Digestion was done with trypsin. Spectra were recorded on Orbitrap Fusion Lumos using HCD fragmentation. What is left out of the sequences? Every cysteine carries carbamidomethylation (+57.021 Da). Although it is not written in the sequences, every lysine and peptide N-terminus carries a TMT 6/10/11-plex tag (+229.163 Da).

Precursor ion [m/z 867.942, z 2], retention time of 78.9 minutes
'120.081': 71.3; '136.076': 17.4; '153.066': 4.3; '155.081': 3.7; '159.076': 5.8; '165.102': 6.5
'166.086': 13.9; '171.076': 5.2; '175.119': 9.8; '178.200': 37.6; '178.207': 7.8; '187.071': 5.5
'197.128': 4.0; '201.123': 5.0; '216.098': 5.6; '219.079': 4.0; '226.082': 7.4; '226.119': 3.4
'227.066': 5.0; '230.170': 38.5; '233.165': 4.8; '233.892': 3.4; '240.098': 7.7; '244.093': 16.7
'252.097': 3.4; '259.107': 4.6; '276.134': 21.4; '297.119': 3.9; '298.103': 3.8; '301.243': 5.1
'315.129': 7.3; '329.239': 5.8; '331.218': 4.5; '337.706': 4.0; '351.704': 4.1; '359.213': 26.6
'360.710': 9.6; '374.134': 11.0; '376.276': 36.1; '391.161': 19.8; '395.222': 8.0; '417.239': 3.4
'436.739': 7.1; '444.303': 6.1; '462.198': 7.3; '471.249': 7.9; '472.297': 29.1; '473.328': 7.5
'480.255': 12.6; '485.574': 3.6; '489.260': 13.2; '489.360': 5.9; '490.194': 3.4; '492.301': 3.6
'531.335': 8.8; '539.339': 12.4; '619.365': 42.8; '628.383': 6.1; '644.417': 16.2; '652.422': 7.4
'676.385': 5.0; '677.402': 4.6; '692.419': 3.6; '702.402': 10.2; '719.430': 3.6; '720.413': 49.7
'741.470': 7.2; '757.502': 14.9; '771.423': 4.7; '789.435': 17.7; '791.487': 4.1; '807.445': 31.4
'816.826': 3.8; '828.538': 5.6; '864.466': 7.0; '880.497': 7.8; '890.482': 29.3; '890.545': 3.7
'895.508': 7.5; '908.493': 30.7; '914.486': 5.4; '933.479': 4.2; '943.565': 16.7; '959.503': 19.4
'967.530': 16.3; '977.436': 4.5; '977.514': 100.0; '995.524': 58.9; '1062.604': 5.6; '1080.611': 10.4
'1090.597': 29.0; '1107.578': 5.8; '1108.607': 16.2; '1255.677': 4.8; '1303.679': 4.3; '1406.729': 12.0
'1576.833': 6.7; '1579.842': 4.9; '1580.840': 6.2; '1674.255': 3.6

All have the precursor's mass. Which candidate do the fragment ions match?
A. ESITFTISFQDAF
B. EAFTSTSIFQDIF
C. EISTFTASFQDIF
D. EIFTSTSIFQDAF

D, that is, EIFTSTSIFQDAF. A count of matched b and y ions gives 6 for A, 2 for B, 5 for C and 10 for D.

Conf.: 0.99
Interpreted peaks: 120.08 is immonium F, 159.08 is internal DA-CO, 166.09 is y1+, 187.07 is internal DA, 201.12 is internal SI, 216.10 is internal QD-CO, 230.17 is intact tag, 244.09 is internal QD, 276.13 is internal FQ, 315.13 is internal QDA, 331.22 is a1+, 359.21 is b1+, 391.16 is internal FQD, 444.30 is a2+, 462.20 is y4-H2O+, 472.30 is b2+, 619.37 is b3+, 692.42 is a4+, 702.40 is b4-H2O+, 720.41 is b4+, 789.44 is b5-H2O+, 807.45 is b5+, 880.50 is a6+, 890.48 is b6-H2O+, 908.49 is b6+, 967.53 is a7+, 977.51 is b7-H2O+, 995.52 is b7+, 1080.61 is a8+, 1090.60 is b8-H2O+, 1108.61 is b8+, 1255.68 is b9+